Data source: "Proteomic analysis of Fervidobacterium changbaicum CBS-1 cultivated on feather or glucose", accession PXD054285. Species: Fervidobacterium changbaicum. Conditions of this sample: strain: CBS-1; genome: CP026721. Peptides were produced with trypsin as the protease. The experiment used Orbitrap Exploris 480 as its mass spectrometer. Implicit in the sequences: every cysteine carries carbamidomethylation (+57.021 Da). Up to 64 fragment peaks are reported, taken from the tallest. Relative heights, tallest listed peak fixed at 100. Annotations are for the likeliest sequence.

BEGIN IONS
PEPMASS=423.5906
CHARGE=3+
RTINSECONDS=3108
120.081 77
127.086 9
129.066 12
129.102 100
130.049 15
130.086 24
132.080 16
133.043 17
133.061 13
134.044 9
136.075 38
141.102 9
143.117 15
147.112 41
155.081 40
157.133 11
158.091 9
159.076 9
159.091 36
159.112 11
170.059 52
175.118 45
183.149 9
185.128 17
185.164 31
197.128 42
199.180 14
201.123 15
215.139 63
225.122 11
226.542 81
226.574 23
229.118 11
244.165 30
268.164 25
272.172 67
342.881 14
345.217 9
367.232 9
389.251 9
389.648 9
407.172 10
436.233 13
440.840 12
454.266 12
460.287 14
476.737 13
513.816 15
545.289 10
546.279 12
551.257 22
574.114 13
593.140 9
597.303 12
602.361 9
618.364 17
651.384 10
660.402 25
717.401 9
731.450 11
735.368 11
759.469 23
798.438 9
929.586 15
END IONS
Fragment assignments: {"y1": 147.112, "y3": 389.251, "y4": 460.287, "y6": 660.402, "y7": 759.469, "y9": 929.586, "y10^2": 513.816, "y10^3": 342.881, "y1-H2O": 129.102, "y1-NH3": 130.086, "b2-H2O": 225.122, "a2": 215.139}
Candidate sequences:
#1 ELPGIVSIANKK (confidence 0.99)
Modified residues: none; Formula: C57H101N15O17; Explained intensity: 25%; Bond coverage: 7 of 11; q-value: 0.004; From protein: Phosphoglycerate kinase (pgk, A0ABX5QUW8); Location: 387-398; Order not shown by the fragments: E1-L2, G4-I5, S7-I8, N10-K11